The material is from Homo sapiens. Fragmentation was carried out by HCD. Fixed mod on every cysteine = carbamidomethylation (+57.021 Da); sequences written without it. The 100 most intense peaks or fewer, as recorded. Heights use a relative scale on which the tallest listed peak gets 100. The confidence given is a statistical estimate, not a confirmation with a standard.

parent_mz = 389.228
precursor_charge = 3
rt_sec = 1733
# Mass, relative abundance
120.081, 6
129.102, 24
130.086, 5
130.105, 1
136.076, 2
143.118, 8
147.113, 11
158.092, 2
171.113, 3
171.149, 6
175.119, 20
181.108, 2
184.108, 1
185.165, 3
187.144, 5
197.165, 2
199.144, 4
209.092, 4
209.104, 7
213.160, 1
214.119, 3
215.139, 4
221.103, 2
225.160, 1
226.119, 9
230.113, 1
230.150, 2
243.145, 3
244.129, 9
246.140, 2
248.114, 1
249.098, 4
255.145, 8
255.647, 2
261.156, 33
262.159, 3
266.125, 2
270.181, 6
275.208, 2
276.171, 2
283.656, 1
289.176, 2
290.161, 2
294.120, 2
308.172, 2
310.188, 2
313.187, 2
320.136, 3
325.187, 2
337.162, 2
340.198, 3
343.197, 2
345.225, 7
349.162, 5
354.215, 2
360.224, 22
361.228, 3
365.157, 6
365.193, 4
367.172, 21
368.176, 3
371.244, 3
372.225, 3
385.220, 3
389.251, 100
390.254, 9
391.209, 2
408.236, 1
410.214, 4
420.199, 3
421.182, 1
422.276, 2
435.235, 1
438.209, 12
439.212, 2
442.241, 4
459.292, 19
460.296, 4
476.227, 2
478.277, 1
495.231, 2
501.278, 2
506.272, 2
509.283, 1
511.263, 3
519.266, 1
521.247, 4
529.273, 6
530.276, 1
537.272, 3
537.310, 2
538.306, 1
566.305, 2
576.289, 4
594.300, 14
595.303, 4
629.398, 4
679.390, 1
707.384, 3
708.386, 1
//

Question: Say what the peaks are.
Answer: y1-H2O = 129.102 | y1-NH3 = 130.086 | y1-H2O isotope = 130.105 | immonium Y = 136.076 | y1 = 147.113 | a2 = 187.144 | b2 = 215.139 | y2-H2O = 243.145 | y2-NH3 = 244.129 | y2 = 261.156 | y2 isotope = 262.159 | y3-NH3 = 343.197 | y3 = 360.224 | y3 isotope = 361.228

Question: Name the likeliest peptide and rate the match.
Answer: TLMIIAYVNK
Reliability: 98%
Other contenders: none found

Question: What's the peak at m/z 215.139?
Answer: The signal at m/z 215.139 corresponds to b2, namely the first 2 residues (TL), charge 1+.

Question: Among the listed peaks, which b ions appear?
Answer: b2.

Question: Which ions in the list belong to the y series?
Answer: y1, y2 and y3.